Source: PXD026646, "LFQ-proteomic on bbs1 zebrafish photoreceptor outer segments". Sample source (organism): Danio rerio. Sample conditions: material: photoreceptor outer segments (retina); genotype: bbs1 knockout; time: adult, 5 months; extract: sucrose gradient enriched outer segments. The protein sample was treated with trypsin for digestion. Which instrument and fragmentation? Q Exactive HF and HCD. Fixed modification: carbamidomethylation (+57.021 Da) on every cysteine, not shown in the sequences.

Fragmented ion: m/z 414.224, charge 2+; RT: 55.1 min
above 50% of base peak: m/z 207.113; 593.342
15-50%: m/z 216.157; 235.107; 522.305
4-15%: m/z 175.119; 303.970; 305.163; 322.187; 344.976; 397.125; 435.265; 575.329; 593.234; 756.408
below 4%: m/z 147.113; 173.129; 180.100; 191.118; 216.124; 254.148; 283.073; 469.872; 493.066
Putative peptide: AYASLFR (0.99)
Modifications: none
Molecular formula: C39H58N10O10
Theoretical neutral mass: 826.4337 Da
Share of listed intensity explained: 71%
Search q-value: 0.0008
Protein: P-type phospholipid transporter (abca4b, F1R045)
Protein positions: 1294-1300
Species: Danio rerio
Observed mass: 826.433 Da
Residues whose order the peaks leave open: S4-L5
Peaks accounted for: 593.342 is y5, 207.113 is a2, 522.305 is y4, 235.107 is b2, 175.119 is y1, 756.408 is y6, 305.163 is y2-17, 575.329 is y5-18, 322.187 is y2